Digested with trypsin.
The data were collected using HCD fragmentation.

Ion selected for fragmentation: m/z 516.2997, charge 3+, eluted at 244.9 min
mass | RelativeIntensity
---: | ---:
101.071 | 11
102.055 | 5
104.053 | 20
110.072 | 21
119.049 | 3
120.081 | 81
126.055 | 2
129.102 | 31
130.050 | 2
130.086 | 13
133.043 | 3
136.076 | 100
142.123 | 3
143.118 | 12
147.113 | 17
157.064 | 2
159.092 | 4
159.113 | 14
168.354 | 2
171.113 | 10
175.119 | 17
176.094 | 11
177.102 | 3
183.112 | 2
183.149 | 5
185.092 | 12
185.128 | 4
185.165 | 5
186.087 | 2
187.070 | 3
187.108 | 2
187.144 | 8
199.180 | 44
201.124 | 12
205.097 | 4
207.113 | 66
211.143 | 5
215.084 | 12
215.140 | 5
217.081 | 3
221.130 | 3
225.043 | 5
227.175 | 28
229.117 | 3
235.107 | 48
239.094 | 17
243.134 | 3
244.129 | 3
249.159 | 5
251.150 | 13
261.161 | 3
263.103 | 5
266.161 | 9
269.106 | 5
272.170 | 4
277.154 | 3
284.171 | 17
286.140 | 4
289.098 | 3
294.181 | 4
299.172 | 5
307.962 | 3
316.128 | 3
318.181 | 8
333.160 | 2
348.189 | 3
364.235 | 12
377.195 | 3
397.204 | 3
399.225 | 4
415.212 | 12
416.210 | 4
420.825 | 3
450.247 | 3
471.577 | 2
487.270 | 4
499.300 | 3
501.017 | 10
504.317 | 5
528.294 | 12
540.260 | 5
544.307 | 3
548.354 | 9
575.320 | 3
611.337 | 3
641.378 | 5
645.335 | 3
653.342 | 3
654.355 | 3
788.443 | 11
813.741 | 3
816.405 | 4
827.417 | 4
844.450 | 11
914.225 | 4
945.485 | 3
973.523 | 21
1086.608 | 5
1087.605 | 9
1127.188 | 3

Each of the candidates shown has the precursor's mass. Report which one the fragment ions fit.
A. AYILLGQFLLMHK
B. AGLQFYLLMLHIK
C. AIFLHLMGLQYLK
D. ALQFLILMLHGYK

A, i.e. AYILLGQFLLMHK. Matched b and y ions stand at 11 for A, 2 for B, 2 for C and 2 for D.

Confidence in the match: 0.99
Fragment annotation:
* 101.071 = imm(Q)
* 104.053 = imm(M)
* 110.072 = imm(H)
* 120.081 = imm(F)
* 129.102 = y1-H2O+
* 130.086 = y1-NH3+
* 136.076 = imm(Y)
* 143.118 = int. LG-CO
* 147.113 = y1+
* 171.113 = int. LG
* 186.087 = int. GQ
* 199.180 = int. IL-CO
* 207.113 = a2+
* 227.175 = int. IL
* 235.107 = b2+
* 249.159 = int. YI-CO
* 261.161 = int. FL
* 266.161 = y2-H2O+
* 269.106 = int. MH
* 277.154 = int. YI
* 284.171 = y2+
* 299.172 = int. LGQ
* 348.189 = b3+
* 415.212 = y3+
* 450.247 = y7-NH3++
* 487.270 = y8++
* 528.294 = y4+
* 641.378 = y5+
* 788.443 = y6+
* 973.523 = y8+
* 1086.608 = y9+